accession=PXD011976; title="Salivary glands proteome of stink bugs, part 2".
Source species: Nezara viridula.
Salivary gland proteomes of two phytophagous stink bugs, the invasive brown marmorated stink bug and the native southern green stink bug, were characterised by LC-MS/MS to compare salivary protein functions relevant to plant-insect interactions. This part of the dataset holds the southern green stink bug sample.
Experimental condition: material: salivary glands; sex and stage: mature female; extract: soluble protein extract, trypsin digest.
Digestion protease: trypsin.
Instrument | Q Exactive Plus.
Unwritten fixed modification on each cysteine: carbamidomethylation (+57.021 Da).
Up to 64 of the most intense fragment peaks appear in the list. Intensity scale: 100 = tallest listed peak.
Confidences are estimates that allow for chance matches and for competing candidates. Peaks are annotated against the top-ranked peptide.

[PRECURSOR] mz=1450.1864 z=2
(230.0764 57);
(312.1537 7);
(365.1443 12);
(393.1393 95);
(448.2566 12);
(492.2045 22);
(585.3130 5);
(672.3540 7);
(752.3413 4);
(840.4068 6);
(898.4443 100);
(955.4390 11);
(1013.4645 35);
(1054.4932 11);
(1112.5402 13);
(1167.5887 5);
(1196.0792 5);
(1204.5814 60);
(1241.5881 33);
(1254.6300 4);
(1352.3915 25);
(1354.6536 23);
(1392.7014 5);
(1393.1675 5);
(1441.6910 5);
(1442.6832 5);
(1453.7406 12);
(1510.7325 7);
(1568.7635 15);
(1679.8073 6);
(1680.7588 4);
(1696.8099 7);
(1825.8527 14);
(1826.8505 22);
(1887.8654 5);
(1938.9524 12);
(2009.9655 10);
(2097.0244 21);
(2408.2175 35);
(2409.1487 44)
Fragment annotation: y8 at 898.4443; b3 at 393.1393; y22²⁺ at 1204.5814; b2 at 230.0764; y9 at 1013.4645; y11 at 1241.5881; y12 at 1354.6536; b4 at 492.2045; y16 13C at 1826.8505; y19 at 2097.0244; y14 at 1568.7635; y16 at 1825.8527; y10 at 1112.5402; y17 at 1938.9524; y4 at 448.2566; y13 at 1453.7406; a3 at 365.1443; y18 at 2009.9655; y6 at 672.3540; internal VPD at 312.1537; y15 at 1696.8099; y15-NH3 at 1679.8073; y15-NH3²⁺ at 840.4068; precursor-NH3²⁺ at 1441.6910; y22-NH3²⁺ at 1196.0792; y5 at 585.3130
Assignment: DNYVPDVSALEQDVIEVDPESHGMLK, confident, 99%
Formula: C125H195N31O46S | Calculated monoisotopic mass: 2898.3593 Da | Precursor error: -0.4 ppm | Share of listed intensity explained: 78% | Bonds covered: 18 of 25 | Observed mass: 2898.358 Da